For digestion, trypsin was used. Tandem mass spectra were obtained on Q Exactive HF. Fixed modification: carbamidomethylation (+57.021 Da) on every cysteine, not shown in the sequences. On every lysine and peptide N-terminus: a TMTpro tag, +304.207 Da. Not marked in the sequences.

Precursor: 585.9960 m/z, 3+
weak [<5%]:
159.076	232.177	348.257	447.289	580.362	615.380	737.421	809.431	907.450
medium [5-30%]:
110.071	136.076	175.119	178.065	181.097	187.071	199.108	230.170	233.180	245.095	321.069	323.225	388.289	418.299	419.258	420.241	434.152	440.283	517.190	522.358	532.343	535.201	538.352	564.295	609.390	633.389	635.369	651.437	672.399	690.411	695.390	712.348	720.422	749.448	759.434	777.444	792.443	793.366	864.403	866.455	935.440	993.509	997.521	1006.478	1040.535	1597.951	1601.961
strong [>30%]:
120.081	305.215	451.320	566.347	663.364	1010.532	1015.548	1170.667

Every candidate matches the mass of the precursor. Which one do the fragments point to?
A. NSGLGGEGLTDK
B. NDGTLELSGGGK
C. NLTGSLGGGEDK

Selected: C, NLTGSLGGGEDK. How many b and y ions match? 3 for A, 2 for B and 10 for C.

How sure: 99%
Matched peaks: 305.215 tag ion | 419.258 b1 | 451.320 y1 | 532.343 b2 | 566.347 y2 | 615.380 b3-H2O | 633.389 b3 | 672.399 b4-H2O | 690.411 b4 | 695.390 y3 | 749.448 a5 | 759.434 b5-H2O | 777.444 b5 | 809.431 y5 | 866.455 y6